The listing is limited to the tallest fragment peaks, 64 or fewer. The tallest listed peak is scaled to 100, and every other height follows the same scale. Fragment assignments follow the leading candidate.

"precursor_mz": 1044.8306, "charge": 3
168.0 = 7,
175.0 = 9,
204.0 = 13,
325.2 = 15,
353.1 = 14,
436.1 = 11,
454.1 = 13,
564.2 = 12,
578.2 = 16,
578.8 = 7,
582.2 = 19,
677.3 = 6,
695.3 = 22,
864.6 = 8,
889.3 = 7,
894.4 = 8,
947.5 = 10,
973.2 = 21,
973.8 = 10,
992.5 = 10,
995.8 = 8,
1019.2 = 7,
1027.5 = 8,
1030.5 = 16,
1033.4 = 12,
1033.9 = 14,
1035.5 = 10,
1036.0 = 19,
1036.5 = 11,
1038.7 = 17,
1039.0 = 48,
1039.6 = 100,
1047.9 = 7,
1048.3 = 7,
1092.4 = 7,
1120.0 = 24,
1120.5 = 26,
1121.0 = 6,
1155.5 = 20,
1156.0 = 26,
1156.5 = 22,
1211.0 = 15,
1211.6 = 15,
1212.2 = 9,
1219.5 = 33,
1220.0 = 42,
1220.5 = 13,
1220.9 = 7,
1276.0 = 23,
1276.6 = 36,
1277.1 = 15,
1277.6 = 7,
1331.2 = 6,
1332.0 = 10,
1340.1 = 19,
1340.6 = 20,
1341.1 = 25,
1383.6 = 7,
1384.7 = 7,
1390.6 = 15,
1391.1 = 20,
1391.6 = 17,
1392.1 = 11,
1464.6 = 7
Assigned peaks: 175.0 (y1), 325.2 (a4), 353.1 (b4), 436.1 (b5-18), 454.1 (b5), 564.2 (b6-18), 578.2 (y11^2), 582.2 (b6), 677.3 (b7-18), 695.3 (b7), 864.6 (y16^2), 894.4 (b9), 973.2 (y27^3), 992.5 (y28^3), 1039.0 (precursor-18^3), 1048.3 (y19^2), 1120.0 (y21^2), 1155.5 (y11 or y22^2), 1220.0 (y23^2), 1276.0 (y24^2), 1276.6 (b13), 1331.2 (y25-18^2), 1340.6 (y25^2), 1391.1 (y26^2)
What it could be:
1. TGGHTQIQAGSHTETVEQDRSQTVSHGGAR: 0.90
PTMs: none | Formula: C125H202N46O49 | Monoisotopic mass: 3131.4729 Da | Intensity explained: 42% | Bonds covered: 12 of 29 | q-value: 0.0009 | Protein match: Cornulin (CRNN, Q9UBG3) | Location: 343-372 | Measured neutral mass: 3131.470 Da | Stretches of unproven order: T1-G2, Q8-A9, G10-S11, H12-T13, T15-D19, R20-A29

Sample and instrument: The material is from Homo sapiens. enzyme=trypsin. MS2 resolution: low (0.5 m/z tolerance).